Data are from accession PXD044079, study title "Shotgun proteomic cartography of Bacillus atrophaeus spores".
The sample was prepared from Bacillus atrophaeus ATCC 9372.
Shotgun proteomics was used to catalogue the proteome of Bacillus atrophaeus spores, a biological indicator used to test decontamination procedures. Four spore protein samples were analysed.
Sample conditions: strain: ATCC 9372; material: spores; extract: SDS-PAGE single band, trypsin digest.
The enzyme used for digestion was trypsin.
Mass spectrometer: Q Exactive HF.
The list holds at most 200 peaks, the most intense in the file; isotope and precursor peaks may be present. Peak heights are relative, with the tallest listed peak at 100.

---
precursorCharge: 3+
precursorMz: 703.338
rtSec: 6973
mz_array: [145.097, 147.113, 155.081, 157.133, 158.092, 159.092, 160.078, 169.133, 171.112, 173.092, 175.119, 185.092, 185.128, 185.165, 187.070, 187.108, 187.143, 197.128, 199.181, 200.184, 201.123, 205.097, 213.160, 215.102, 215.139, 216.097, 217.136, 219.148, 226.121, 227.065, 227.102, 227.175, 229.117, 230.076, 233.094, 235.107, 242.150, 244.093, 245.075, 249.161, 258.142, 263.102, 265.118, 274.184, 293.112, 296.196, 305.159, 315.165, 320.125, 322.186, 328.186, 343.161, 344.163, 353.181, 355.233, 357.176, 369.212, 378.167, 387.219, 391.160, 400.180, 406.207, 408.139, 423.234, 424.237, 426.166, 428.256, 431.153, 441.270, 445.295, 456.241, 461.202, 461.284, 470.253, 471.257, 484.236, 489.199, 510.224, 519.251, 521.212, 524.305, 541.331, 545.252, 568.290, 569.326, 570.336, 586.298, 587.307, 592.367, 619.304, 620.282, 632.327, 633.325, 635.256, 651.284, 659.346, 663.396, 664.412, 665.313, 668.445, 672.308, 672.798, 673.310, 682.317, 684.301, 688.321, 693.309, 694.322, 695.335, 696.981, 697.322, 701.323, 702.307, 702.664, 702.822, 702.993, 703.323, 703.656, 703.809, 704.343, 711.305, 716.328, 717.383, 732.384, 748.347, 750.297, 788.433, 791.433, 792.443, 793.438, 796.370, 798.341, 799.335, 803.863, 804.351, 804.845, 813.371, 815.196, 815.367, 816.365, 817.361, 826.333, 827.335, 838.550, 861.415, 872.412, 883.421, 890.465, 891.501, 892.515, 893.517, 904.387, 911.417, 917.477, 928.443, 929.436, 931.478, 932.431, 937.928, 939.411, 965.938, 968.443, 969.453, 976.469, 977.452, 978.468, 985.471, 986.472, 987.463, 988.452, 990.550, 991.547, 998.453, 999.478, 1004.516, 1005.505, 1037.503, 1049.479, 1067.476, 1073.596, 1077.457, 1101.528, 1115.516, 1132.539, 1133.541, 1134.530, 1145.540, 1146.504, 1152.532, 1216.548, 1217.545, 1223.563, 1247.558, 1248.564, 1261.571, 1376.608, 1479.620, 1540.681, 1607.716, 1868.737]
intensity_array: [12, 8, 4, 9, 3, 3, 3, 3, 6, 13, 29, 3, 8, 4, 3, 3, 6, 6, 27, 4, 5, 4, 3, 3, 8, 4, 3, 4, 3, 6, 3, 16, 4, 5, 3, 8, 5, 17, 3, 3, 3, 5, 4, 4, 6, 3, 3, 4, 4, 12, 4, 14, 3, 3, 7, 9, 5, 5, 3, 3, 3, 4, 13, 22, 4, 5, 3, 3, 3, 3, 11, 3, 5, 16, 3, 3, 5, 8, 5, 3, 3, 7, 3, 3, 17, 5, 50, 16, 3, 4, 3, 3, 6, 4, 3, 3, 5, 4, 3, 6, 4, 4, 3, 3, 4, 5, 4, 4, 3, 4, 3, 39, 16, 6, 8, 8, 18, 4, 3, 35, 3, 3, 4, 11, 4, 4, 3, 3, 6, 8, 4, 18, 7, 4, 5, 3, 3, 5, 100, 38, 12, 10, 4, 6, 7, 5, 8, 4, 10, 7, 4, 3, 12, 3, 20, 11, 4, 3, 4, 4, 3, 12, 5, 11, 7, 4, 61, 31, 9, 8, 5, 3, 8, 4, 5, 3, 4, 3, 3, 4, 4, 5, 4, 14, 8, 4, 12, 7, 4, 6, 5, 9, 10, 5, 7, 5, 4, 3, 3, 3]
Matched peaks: 175.12 y1 +R, 322.19 y2 +F, 423.23 y3 +T, 586.30 y4 +Y, 701.32 y5 +D, 815.37 y6 +N, 928.44 y7 +L, 985.47 y8 +G, 1132.54 y9 +F, 1247.56 y10 +D, 1376.61 y11 +E, 227.18 b2 +LI, 355.23 b3 +Q, 569.33 b5 +DV, 732.38 b6 +Y, 976.47 b8 +ED, 158.09 y1-NH3, 305.16 y2-NH3, 406.21 y3-NH3, 568.29 y4-H2O, 684.30 y5-NH3, 798.34 y6-NH3, 911.42 y7-NH3, 968.44 y8-NH3, 484.24 y8-H2O^2, 1115.52 y9-NH3, 199.18 a2, 541.33 a5, 171.11 GL internal, 187.11 DV-CO internal, 205.10 FG internal, 215.10 DV internal, 216.10 QD-CO internal, 227.07 ED-H2O internal, 230.08 ND internal, 235.11 DF-CO internal, 242.15 IQ internal, 244.09 QD internal, 245.08 ED internal, 263.10 DF internal, 265.12 YT internal, 293.11 YE internal, 320.13 DFG internal, 343.16 QDV internal, 357.18 IQD internal, 378.17 DVY internal, 400.18 GLND internal, 408.14 YED internal, 456.24 IQDV internal, 200.18 a2 iso1, 344.16 QDV internal iso1, 424.24 y3 iso1, 816.37 y6 iso1, 969.45 y8-NH3 iso1, 986.47 y8 iso1, 1133.54 y9 iso1, 1248.56 y10 iso1
Putative IDs: {"LIQDVYEDFGLNDYTFR": "high"}
Mods: none | Intensity explained: 50% | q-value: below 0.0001 | Protein match: Threonine--tRNA ligase (thrS, A0ABM5LZS5) | Location: 407-423 | Observed mass: 2106.992 Da